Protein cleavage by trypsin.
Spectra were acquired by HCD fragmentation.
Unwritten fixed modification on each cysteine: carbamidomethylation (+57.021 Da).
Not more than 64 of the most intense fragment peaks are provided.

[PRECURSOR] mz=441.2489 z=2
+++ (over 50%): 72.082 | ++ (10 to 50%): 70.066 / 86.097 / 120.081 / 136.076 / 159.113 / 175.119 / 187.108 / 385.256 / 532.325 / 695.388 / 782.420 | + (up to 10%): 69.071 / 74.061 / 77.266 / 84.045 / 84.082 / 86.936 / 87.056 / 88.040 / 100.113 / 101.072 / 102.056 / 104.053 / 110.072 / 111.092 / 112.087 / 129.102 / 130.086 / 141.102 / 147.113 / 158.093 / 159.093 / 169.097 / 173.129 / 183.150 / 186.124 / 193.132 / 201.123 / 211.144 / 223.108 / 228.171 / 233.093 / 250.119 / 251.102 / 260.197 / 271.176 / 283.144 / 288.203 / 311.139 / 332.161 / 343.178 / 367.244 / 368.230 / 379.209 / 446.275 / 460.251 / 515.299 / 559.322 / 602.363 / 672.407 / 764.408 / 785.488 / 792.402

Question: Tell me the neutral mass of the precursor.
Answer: 880.483 Da; that is (m/z − 1.00728) times 2.

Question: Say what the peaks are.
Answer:
- 175.119: y1
- 288.203: y2
- 385.256: y3
- 532.325: y4
- 695.388: y5
- 782.420: y6
- 187.108: b2
- 158.093: y1-NH3
- 271.176: y2-NH3
- 367.244: y3-H2O
- 368.230: y3-NH3
- 515.299: y4-NH3
- 764.408: y6-H2O
- 169.097: b2-H2O
- 332.161: b3-H2O
- 159.113: a2
- 183.150: internal PI-CO
- 211.144: internal PI
- 223.108: internal SY-CO
- 233.093: internal SY-H2O
- 251.102: internal SY
- 283.144: internal YF-CO
- 311.139: internal YF
- 70.066: immonium P
- 72.082: immonium V
- 86.097: immonium L/I
- 112.087: immonium R-NH3
- 120.081: immonium F
- 136.076: immonium Y

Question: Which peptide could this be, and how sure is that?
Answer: VSYFPIR [confident]

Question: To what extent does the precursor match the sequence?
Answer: The calculated value is m/z 441.2476, and the resulting error is +2.9 ppm.

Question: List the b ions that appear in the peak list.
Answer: b2.

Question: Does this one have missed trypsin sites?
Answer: There are none.

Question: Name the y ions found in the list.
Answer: y1, y2, y3, y4, y5 and y6.